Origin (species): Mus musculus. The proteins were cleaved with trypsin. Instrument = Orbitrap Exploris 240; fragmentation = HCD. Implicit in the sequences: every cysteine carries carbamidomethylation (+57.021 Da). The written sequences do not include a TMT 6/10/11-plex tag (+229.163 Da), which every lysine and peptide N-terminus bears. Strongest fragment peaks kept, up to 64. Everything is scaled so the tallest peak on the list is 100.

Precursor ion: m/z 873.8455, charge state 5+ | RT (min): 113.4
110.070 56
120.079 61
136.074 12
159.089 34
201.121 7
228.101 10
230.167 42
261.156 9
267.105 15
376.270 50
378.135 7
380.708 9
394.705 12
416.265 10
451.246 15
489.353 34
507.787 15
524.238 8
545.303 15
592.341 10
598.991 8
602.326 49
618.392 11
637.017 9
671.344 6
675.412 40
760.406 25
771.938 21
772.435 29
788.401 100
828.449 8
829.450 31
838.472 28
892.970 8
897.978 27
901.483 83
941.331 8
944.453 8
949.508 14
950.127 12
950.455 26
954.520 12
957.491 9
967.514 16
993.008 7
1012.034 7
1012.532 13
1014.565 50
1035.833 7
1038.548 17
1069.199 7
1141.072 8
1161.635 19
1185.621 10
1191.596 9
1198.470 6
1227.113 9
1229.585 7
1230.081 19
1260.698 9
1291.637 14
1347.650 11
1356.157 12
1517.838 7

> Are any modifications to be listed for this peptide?
Negative.

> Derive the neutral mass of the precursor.
That works out to 4364.191 Da: (m/z − 1.00728) × 5.

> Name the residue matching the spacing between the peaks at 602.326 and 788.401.
The difference is 186.075, which corresponds to tryptophan (W), residue mass 186.079.

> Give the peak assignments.
376.270 (y1 +K), 489.353 (y2 +I), 618.392 (y3 +E), 675.412 (y4 +G), 838.472 (y5 +Y), 967.514 (y6 +E), 1038.548 (y7 +A), 1185.621 (y8 +F), 771.938 (y9²⁺ +K), 829.450 (y10²⁺ +D), 897.978 (y11²⁺ +H), 598.991 (y11³⁺), 954.520 (y12²⁺ +I), 1012.034 (y13²⁺ +D), 1141.072 (y15²⁺ +EE), 1191.596 (y16²⁺ +T), 1227.113 (y17²⁺ +A), 1291.637 (y18²⁺ +E), 1356.157 (y19²⁺ +E), 950.127 (y20³⁺ +H), 1035.833 (y23³⁺ +TGV), 416.265 (b2 +SV), 545.303 (b3 +E), 602.326 (b4 +G), 788.401 (b5 +W), 901.483 (b6 +I), 1014.565 (b7 +L), 1161.635 (b8 +F), 1260.698 (b9 +V), 1517.838 (b12 +TGV), 1229.585 (b20²⁺), 949.508 (y6-H2O), 1347.650 (y19-NH3²⁺), 760.406 (a5), 201.121 (internal VT), 261.156 (internal LF), 267.105 (internal HE), 110.070 (imm(H)), 120.079 (imm(F)), 136.074 (imm(Y)), 159.089 (imm(W)), 230.167 (whole tag), 772.435 (y9²⁺ M+1), 950.455 (y20³⁺ M+1), 1012.532 (y13²⁺ M+1), 1230.081 (b20²⁺ M+1)

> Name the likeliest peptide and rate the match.
SVEGWILFVTGVHEEATEEDIHDKFAEYGEIK
Assignment confidence: confident, 99%

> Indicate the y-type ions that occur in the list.
y1, y2, y3, y4, y5, y6, y7, y8, y9, y10, y11, y12, y13, y15, y16, y17, y18, y19, y20 and y23.

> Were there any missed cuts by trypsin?
After K24; 1 in total.

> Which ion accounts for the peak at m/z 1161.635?
The identity of the m/z 1161.635 peak is b8: the first 8 residues (SVEGWILF), charge 1+.